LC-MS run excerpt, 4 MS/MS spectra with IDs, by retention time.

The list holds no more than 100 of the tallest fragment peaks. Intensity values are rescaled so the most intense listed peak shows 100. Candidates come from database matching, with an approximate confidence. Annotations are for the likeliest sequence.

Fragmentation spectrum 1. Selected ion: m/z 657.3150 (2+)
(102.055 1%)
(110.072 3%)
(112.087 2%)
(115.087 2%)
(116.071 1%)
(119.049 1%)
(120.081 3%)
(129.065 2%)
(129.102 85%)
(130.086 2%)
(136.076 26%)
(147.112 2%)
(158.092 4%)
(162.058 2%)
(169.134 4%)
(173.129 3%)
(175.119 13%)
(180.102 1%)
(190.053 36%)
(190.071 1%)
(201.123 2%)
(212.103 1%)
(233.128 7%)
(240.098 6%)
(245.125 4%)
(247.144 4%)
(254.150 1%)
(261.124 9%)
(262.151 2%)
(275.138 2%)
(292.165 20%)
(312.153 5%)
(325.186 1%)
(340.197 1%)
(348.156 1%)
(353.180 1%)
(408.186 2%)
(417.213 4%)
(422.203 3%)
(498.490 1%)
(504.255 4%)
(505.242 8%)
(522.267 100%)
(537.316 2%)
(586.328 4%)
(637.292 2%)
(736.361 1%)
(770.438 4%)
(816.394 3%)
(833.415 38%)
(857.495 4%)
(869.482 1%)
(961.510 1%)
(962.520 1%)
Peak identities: {"175.12": "y1 +R", "262.15": "y2 +S", "522.27": "y4 +PY", "637.29": "y5 +D", "736.36": "y6 +V", "833.42": "y7 +P", "417.21": "y7^2", "961.51": "y8 +K", "190.05": "b1 +[+42.0106]-M[+15.9949]", "158.09": "y1-NH3", "245.13": "y2-NH3", "408.19": "y3-NH3", "504.26": "y4-H2O", "505.24": "y4-NH3", "816.39": "y7-NH3", "162.06": "a1", "233.13": "internal PY-CO", "261.12": "internal PY", "292.17": "internal YK", "312.15": "internal PVD", "348.16": "internal PYS", "112.09": "R-NH3 immonium", "136.08": "Y immonium", "962.52": "y8 isotope"}
Top hit: [+42.0106]-M[+15.9949]YKPVDPYSR, 99%

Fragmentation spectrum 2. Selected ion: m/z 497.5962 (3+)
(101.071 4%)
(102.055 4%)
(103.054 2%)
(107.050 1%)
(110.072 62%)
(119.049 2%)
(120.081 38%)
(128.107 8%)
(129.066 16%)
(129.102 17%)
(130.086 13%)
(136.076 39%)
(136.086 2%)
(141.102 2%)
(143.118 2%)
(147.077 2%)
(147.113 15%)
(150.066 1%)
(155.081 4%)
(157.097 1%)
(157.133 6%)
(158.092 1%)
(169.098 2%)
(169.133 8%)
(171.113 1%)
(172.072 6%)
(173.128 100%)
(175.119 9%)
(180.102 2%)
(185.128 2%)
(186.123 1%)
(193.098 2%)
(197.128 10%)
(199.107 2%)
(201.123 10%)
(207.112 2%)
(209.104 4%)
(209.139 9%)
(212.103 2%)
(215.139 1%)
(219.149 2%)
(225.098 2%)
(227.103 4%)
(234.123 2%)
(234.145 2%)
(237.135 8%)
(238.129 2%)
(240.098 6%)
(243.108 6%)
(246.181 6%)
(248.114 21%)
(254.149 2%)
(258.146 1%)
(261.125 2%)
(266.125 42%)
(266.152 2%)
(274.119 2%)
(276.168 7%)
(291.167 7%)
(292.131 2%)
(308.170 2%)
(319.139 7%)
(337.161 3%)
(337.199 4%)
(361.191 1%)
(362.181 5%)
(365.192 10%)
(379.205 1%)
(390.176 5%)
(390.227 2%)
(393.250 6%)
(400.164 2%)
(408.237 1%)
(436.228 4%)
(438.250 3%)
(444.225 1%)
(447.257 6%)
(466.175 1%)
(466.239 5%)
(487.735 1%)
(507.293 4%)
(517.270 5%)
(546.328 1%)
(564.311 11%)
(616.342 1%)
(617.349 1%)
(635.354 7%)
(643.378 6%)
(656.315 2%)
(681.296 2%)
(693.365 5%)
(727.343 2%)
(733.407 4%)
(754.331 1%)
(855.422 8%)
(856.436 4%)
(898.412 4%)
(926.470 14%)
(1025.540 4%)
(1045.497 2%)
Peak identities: {"147.11": "y1 +K", "246.18": "y2 +V", "393.25": "y3 +F", "197.13": "y3^2", "507.29": "y4 +N", "254.15": "y4^2", "564.31": "y5 +G", "635.35": "y6 +A", "855.42": "y8 +GY", "926.47": "y9 +A", "1025.54": "y10 +V", "201.12": "b2 +SL", "258.15": "b3 +G", "466.24": "b5 +AH", "693.37": "b8 +VAG", "856.44": "b9 +Y", "129.10": "y1-H2O", "130.09": "y1-NH3", "173.13": "a2", "101.07": "internal GA-CO", "129.07": "internal GA", "143.12": "internal LG-CO", "171.11": "internal LG", "172.07": "internal GN", "209.10": "internal AH", "209.14": "internal HV-CO", "237.14": "internal HV", "243.11": "internal AGN", "266.13": "internal GAH", "292.13": "internal AGY", "308.17": "internal AHV", "319.14": "internal GNF", "365.19": "internal GAHV", "379.21": "internal LGAH", "390.18": "internal AGNF", "110.07": "H immonium", "120.08": "F immonium", "136.08": "Y immonium"}
Top hit: SLGAHVAGYAGNFVK, 99%

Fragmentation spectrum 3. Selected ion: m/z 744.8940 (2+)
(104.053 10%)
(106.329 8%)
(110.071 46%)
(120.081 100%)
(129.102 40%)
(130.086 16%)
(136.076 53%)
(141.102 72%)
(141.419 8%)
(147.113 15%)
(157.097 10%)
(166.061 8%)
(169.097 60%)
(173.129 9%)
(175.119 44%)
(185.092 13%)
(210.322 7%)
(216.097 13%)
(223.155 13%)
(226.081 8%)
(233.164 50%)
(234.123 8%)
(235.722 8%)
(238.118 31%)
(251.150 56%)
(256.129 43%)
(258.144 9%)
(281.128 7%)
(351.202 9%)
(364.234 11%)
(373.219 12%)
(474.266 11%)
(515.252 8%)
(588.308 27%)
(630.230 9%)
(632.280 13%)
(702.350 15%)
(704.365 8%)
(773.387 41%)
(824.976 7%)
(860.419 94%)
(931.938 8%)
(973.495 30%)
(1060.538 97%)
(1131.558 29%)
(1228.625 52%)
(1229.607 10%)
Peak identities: {"175.12": "y1 +R", "373.22": "y3 +PT", "474.27": "y4 +T", "588.31": "y5 +N", "702.35": "y6 +N", "773.39": "y7 +A", "860.42": "y8 +S", "973.50": "y9 +L", "1060.54": "y10 +S", "1228.63": "y12 +PA", "233.16": "a2", "141.10": "internal PA-CO", "169.10": "internal PA", "216.10": "internal NT", "238.12": "internal PAS-H2O", "256.13": "internal PAS", "120.08": "F immonium"}
Top hit: FLPASLSANNTPTR, 99%

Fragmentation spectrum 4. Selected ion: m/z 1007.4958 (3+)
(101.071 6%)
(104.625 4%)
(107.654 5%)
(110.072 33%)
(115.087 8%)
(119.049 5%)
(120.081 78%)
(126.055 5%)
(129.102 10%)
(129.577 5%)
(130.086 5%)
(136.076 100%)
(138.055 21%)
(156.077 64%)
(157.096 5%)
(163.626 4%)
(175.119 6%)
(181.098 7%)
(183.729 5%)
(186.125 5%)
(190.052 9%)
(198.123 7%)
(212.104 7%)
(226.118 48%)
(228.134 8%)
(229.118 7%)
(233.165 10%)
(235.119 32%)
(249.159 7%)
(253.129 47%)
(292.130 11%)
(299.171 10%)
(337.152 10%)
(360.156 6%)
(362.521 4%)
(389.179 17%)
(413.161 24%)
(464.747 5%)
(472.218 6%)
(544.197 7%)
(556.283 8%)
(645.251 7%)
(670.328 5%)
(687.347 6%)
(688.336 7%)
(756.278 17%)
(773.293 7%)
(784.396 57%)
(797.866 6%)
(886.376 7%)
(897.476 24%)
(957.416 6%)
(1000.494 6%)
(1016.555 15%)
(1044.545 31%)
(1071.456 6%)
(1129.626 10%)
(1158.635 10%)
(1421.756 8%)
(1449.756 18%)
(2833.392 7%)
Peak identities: {"156.08": "y1 +H", "253.13": "y2 +P", "413.16": "y3 +C[+57.0215]", "544.20": "y4 +M", "645.25": "y5 +T", "773.29": "y6 +Q", "886.38": "y7 +I", "957.42": "y8 +A", "1071.46": "y9 +N", "556.28": "b5", "784.40": "b7 +ID", "897.48": "b8 +L", "1044.55": "b9 +F", "235.12": "y2-H2O", "756.28": "y6-NH3", "1016.56": "a9", "198.12": "internal QP-CO", "226.12": "internal QP", "228.13": "internal NI", "229.12": "internal ID", "292.13": "internal YQ", "299.17": "internal LNA", "389.18": "internal YQP", "687.35": "internal PQYLNA", "101.07": "Q immonium", "110.07": "H immonium", "120.08": "F immonium", "136.08": "Y immonium"}
Top hit: GRDNIIDLFLYQPQYLNAIQTMC[+57.0215]PH, 99%

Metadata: This sample is of Homo sapiens origin. Cells stimulated with IL-1beta, fractionated into secreted, cytoplasmic and nuclear fractions; tryptic digests analysed by data-dependent bottom-up LC-MS/MS on a Q Exactive Orbitrap, label-free quantification with MaxQuant. Sample details: strain: HUVEC (primary human umbilical vein endothelial cells); material: endothelial cells; treatment: interleukin 1-beta; extract: nuclear protein fraction; method: label-free DDA, Q Exactive. How were the ions fragmented? By HCD.